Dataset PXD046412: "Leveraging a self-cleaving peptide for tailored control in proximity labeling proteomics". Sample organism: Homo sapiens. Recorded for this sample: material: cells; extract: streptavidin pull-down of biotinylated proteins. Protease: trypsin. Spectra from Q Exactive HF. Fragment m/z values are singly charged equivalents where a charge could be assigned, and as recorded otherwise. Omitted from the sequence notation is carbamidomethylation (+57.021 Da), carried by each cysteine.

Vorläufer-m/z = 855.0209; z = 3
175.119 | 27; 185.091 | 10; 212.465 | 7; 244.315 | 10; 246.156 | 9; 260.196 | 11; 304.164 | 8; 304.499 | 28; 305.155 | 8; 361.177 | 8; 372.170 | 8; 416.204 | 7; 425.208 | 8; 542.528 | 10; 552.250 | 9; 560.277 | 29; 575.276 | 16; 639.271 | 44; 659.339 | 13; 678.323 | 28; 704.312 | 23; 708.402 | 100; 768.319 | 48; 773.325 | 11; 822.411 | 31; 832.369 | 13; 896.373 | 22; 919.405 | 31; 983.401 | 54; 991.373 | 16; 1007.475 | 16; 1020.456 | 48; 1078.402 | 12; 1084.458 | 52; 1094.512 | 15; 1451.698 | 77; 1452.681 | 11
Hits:
1. FSHDGTSSGDSSSGGLTSQESTM[Oxidation]ER	good
Mods: oxidation on M23 | Chemical formula: C99H155N31O47S | Theoretical neutral mass: 2562.0412 Da | Explained intensity: 45% | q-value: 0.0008 | From protein: Signal-induced proliferation-associated 1-like protein 3 (SIPA1L3, O60292) | Residues: 1193-1217 | Species: Homo sapiens
Annotation: 175.119 [y1], 304.164 [y2], 372.170 [b3], 552.250 [y4], 575.276 [y5-CH4SO], 639.271 [y5], 768.319 [y6], 896.373 [y7], 919.405 [y8-CH4SO], 983.401 [y8], 991.373 [b10], 1020.456 [y9-CH4SO], 1078.402 [b11], 1084.458 [y9]